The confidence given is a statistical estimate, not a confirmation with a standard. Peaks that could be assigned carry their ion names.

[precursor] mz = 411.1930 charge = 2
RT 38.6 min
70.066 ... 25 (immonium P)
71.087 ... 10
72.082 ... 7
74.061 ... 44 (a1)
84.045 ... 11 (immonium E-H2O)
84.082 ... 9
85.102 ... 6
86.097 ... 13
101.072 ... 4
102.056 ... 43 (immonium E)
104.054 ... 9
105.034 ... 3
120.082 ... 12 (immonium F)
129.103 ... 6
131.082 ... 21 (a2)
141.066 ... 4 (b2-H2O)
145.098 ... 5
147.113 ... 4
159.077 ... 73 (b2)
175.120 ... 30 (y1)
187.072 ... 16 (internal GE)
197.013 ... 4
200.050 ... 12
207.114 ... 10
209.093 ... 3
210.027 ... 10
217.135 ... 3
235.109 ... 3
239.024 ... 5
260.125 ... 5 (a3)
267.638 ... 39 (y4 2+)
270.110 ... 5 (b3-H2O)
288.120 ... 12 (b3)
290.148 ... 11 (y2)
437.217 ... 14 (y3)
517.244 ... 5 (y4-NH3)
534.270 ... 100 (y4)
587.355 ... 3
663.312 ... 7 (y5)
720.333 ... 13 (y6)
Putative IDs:
- TGEPFDR (secure, 99%)
Modifications: none
Calculated monoisotopic mass: 820.3715 Da
Precursor error: -0.1 ppm
Backbone bonds with an ion: 6 of 6
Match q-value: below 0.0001
Residues whose order the peaks leave open: none

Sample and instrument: Digestion enzyme: trypsin. Run on Q Exactive.